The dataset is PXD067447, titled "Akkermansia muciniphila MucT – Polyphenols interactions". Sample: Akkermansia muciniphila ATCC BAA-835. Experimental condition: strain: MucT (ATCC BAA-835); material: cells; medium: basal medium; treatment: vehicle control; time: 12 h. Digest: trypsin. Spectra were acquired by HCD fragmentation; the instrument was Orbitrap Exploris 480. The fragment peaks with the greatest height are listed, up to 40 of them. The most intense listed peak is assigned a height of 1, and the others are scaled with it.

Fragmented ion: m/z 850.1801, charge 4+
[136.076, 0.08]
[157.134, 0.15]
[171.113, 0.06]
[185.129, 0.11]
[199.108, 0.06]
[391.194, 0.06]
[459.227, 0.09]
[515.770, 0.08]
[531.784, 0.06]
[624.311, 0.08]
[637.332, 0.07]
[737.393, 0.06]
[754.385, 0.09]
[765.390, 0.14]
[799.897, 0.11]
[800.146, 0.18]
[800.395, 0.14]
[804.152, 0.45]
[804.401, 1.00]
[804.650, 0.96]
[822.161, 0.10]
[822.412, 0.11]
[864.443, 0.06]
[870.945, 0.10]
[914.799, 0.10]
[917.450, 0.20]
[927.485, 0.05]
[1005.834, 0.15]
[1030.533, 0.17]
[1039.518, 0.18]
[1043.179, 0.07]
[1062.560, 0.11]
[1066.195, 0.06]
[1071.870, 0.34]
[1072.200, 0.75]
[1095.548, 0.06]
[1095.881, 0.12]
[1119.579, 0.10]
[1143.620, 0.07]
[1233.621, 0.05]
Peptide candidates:
  IAPTGTDVRFDENQISEGRNFANKLYNATR (0.90)
Molecular formula: C146H229N45O49; Error: +3.0 ppm; Backbone bonds with an ion: 9 of 29; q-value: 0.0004; From protein: Valine--tRNA ligase (valS, B2UMS7); Position in protein: 563-592; Neutral mass: 3396.691 Da
Peak labels: 624.311 y5; 737.393 y6; 870.945 y15²⁺; 927.485 y16²⁺; 914.799 y23³⁺; 1005.834 y26³⁺; 1039.518 y27³⁺; 1071.870 y28³⁺; 804.152 y28⁴⁺; 1095.548 y29³⁺; 185.129 b2; 754.385 y13-NH3²⁺; 157.134 a2; 136.076 immonium Y; 804.401 y28⁴⁺ iso1; 804.650 y28⁴⁺ iso2; 1072.200 y28³⁺ iso1; 1095.881 y29³⁺ iso1
Likely also present: NGRPTDIYILSSNGPTVQFVESR, charge 3, m/z 850.77; its peaks: 391.194 y3; 637.332 y5; 765.390 y6; 917.450 b8; 1030.533 b9; 1062.560 y9; 1119.579 y10; 1143.620 b10; 1233.621 y11